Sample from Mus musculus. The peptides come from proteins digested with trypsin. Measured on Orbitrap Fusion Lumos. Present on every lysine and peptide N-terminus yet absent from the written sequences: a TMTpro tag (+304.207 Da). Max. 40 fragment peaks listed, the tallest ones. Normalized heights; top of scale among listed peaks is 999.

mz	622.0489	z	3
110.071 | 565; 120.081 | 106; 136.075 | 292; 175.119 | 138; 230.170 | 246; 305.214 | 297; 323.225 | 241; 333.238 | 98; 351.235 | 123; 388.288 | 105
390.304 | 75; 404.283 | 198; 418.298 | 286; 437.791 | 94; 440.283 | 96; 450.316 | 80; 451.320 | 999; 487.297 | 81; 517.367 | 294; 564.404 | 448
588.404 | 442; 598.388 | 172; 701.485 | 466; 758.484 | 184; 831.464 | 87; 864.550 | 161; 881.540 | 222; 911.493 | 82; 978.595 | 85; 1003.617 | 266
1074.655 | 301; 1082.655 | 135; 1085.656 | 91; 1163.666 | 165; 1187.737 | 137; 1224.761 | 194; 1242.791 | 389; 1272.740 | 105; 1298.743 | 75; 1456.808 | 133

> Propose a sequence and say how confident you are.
{"LVALYNQGHIK": "99%"}

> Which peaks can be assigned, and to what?
451.320 y1, 110.071 Imm-H, 701.485 b4, 564.404 y2, 588.404 b3, 305.214 intact tag, 517.367 b2, 136.075 Imm-Y, 418.298 b1, 758.484 y4, 1163.666 b8, 864.550 b5, 351.235 y3^2, 978.595 b6, 390.304 a1

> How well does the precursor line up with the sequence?
The mass error is +1.1 ppm, as the calculated m/z is 622.0482.

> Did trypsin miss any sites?
No.

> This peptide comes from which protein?
Synaptic vesicle membrane protein VAT-1 homolog (Vat1, Q62465), residues 358 to 368.

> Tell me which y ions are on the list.
y1, y2, y3 and y4.